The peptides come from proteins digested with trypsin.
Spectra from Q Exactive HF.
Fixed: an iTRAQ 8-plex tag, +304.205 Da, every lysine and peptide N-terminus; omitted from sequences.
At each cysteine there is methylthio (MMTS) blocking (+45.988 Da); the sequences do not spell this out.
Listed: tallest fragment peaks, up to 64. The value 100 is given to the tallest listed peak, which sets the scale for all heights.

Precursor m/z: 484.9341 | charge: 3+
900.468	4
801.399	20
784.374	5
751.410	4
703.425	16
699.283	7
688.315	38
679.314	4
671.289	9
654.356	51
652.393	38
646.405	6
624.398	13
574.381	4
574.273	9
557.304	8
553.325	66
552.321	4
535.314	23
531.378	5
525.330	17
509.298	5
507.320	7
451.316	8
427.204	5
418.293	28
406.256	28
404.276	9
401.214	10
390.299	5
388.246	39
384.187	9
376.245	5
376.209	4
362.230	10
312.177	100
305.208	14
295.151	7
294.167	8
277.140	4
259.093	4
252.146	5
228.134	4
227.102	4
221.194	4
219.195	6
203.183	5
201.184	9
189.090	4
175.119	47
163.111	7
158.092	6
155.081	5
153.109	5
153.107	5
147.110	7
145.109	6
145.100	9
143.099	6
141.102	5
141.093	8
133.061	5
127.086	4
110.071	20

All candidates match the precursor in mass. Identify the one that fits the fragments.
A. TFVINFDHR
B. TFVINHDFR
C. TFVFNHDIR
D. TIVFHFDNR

The answer is A. The matched b and y ions number 10 for A, 8 for B, 6 for C and 3 for D.

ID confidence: almost certain
Annotation:
- imm. H, 110.071
- y1-NH3, 158.092
- y1, 175.119
- internal-IN, 228.134
- y2-H2O, 294.167
- y2-NH3, 295.151
- y2, 312.177
- b1, 406.256
- y3, 427.204
- a2, 525.330
- b2-H2O, 535.314
- b2, 553.325
- y4, 574.273
- a3, 624.398
- b3, 652.393
- y5-NH3, 671.289
- y5, 688.315
- y6-NH3, 784.374
- y6, 801.399
- y7, 900.468
Another precursor seems to contribute: ILDGPPGVPER, charge 3, m/z 485.28; its peaks: y3 401.214, b2 531.378, y5 557.304, b3 646.405, y6 654.356, b4 703.425, y7 751.410